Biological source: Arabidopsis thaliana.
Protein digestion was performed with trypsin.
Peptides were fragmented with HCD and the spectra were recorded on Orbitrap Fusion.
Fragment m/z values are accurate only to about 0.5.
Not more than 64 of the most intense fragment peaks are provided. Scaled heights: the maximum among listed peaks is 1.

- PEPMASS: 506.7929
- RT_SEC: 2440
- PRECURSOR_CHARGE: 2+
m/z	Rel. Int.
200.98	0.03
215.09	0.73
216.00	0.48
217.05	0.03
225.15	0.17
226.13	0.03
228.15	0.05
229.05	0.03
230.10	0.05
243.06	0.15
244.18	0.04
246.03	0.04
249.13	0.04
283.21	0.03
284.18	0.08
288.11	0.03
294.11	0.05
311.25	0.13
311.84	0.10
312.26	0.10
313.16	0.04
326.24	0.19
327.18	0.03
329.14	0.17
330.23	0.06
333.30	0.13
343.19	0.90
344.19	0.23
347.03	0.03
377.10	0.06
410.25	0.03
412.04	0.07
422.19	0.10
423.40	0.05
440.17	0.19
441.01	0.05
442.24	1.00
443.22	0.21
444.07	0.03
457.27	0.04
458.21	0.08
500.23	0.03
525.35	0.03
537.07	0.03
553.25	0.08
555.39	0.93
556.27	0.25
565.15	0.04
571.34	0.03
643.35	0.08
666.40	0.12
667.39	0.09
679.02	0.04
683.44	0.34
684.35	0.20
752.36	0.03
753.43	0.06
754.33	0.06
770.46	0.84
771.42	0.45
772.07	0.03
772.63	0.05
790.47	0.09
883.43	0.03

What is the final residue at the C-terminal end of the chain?
R = arginine.

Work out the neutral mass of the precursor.
1011.571 Da. Working: subtract the proton mass 1.00728 from the m/z, then multiply by 2.

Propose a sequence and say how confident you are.
  ELSQIVPAR (secure, 99%)

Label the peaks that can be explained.
ion	m/z
a2	215.09
b2-H2O	225.15
y2-H2O	228.15
b2	243.06
y3-NH3	326.24
y3	343.19
b4-H2O	440.17
b4-H2O+i	441.01
y4	442.24
y4+i	443.22
b4	458.21
b5-H2O	553.25
y5	555.39
y5+i	556.27
b5	571.34
y6-NH3	666.40
y6	683.44
y7-H2O	752.36
y7-NH3	753.43
y7	770.46
y7+i	771.42

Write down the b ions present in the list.
b2, b4 and b5.

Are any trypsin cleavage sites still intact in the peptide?
None present.